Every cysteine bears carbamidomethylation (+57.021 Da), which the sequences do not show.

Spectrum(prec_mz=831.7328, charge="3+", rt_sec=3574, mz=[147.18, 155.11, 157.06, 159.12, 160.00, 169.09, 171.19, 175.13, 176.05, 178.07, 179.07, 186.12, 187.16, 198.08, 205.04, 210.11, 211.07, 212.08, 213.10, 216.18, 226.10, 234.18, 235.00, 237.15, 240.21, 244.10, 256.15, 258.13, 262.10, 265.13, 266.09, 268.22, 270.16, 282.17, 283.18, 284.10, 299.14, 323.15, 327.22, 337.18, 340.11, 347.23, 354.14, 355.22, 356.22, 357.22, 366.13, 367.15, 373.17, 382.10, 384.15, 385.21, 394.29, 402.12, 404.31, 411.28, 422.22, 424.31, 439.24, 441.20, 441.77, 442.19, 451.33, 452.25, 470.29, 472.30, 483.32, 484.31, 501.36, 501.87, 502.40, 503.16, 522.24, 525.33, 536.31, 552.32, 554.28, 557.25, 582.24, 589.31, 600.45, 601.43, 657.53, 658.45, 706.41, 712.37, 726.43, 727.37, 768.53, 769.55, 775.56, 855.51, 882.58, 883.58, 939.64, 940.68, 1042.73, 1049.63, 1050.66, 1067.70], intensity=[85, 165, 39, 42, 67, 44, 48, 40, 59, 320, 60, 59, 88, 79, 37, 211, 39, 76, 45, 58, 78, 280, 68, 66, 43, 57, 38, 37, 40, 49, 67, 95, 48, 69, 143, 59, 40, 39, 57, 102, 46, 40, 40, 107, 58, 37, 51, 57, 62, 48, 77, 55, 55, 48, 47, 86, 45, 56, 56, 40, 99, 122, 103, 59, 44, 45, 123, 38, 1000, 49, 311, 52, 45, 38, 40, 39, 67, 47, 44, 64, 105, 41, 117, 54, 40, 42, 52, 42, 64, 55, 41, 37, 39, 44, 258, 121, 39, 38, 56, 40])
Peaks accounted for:
ion	m/z
y1 +K	147.18
y2 +S	234.18
y3 +I	347.23
y4 +G	404.31
y5 +P	501.36
y6 +V	600.45
y9 +PQG	882.58
y9++	441.77
y10 +G	939.64
y11 +Q	1067.70
y5-H2O	483.32
y11-H2O	1049.63
y11-NH3	1050.66
b6-H2O	441.20
b7-H2O	554.28
y7 or b15++	657.53
y6 isotope	601.43
y10 isotope	940.68
Matches:
1. GSAGEGLDGPDGDQGLQGPQGVPGISK: 0.99
Molecular formula: C103H165N31O41 | Calculated mass: 2492.1779 Da | Precursor error: -0.5 ppm | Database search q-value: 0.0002 | Measured neutral mass: 2492.177 Da | Order not shown by the fragments: G1-L16, P19-G21

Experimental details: The proteins underwent trypsin digestion. How were the ions fragmented? By HCD. MS2 resolution: low (0.5 m/z tolerance).